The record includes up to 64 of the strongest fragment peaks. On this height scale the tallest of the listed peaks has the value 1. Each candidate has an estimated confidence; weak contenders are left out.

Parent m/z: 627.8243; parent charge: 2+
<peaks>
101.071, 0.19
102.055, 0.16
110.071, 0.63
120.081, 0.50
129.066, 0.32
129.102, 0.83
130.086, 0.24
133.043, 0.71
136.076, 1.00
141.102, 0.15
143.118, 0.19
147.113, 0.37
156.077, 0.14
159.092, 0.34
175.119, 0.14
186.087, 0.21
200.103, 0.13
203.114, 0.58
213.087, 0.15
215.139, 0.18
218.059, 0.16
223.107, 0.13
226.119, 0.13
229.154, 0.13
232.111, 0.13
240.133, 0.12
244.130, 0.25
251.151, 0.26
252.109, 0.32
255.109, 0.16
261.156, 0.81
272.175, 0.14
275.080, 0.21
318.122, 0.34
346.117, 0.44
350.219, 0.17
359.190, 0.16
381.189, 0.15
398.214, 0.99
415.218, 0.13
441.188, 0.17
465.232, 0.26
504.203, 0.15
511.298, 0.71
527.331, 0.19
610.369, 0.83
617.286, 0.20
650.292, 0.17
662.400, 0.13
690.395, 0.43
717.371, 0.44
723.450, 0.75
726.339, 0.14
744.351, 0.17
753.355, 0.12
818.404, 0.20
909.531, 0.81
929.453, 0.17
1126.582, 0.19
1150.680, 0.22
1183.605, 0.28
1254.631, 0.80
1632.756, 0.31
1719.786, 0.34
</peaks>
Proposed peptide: AGGC[Carbamidomethyl]WLVIHNK
Confidence: very high
Theoretical neutral mass: 1253.6339 Da
Matched intensity: 57%
Cleavages seen: 10 of 10
Organism: Nematostella vectensis
Measured neutral mass: 1253.634 Da
Residues the ladder does not order: none
Fragment ions: 101.071: a_2 | 110.071: imm H | 129.066: b_2 | 129.102: y_1-H2O | 130.086: y_1-NH3 | 133.043: imm C(cam) | 147.113: y_1 | 159.092: imm W | 186.087: b_3 | 218.059: int GC[Carbamidomethyl] | 244.130: y_2-NH3 | 251.151: int IH | 252.109: int HN | 261.156: y_2 | 275.080: int GGC[Carbamidomethyl] | 318.122: a_4 | 346.117: b_4 | 350.219: int VIH | 381.189: y_3-NH3 | 398.214: y_3 | 511.298: y_4 | 610.369: y_5 | 723.450: y_6 | 726.339: b_7-H2O | 744.351: b_7 | 909.531: y_7 | 1126.582: y_9 | 1183.605: y_10

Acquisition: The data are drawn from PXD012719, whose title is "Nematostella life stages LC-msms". The sample originates from Nematostella vectensis. The proteins were cleaved with trypsin. Acquisition instrument: Q Exactive. Note that fragments of known charge are reported as if singly charged.